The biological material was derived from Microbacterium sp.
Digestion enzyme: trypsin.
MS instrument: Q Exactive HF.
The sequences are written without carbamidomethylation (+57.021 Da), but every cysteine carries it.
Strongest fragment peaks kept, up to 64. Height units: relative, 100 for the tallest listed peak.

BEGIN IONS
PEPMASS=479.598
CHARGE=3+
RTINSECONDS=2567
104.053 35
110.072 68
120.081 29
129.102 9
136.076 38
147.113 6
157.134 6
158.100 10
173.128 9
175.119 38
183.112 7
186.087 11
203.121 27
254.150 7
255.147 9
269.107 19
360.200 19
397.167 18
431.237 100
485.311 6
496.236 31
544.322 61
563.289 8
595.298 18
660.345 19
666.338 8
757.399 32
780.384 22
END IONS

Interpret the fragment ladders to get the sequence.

The 3+ precursor at m/z 479.598 corresponds to a neutral mass of 1435.772 Da.

Take water plus a proton (19.018) as the start and read the y series from the C-terminus:
y1 175.119: +156.101 = R
y3 360.200: +185.081 = maybe A + N, or G + Q; order not shown
y4 431.237: +71.037 = A
y5 544.322: +113.085 = L/I
From: last y ion; to: whole peptide (MH+); difference: 892.46 = a gap (residues unknown)

b-ion ladder, read starting at the N-terminus, from a single proton (1.007):
b2 269.107: +268.100 = maybe H + M; order not shown
b3 397.167: +128.060 = Q
b4 496.236: +99.069 = V
b5 595.298: +99.062 = V
b6 666.338: +71.040 = A
b7 780.384: +114.046 = N

b 780.384 plus y 544.322 differs from the neutral mass plus two protons by 113.08 = L/I

Putting the steps together: <gap 268.100>QVVANLLA<gap 185.081>R. This is not a full sequence. Any L could be I.

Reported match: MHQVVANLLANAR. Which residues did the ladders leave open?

The gap of 268.100 is MH, calculated 268.099.
The gap of 185.081 is NA, calculated 185.080.
Peptide mass: 1435.772 Da (calculated).

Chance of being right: 99%
Interpreted peaks:
104.053  immonium M
110.072  immonium H
175.119  y1
186.087  internal AN
269.107  b2
360.200  y3
397.167  b3
431.237  y4
496.236  b4
544.322  y5
595.298  b5
666.338  b6
780.384  b7